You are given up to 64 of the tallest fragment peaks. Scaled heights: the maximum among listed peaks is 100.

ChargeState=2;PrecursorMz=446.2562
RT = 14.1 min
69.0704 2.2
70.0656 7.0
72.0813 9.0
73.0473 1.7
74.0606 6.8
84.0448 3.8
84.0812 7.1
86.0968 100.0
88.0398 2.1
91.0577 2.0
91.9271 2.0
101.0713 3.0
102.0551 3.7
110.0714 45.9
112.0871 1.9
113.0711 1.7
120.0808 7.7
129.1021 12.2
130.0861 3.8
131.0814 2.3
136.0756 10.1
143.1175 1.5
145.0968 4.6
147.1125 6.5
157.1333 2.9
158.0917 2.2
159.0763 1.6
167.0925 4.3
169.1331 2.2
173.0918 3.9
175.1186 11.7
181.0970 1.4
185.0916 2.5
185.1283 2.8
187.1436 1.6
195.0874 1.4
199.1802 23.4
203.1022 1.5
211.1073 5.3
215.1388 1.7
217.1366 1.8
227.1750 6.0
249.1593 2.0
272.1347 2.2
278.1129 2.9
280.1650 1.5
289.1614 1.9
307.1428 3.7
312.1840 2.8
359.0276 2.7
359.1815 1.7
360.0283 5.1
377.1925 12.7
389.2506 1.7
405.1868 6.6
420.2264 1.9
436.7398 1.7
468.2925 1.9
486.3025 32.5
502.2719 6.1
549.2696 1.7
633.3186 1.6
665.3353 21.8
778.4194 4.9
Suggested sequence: not identified

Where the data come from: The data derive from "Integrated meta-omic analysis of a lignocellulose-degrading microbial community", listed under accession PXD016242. Sample conditions: organism: SEM1b microbial consortium (Ruminiclostridium thermocellum, Coprothermobacter proteolyticus, Methanothermobacter thermautotrophicus and others); material: cells from culture; medium: spruce cellulose medium; time: 13 h. Cleaved with trypsin. For these measurements the instrument was Q Exactive and fragmentation was done by HCD.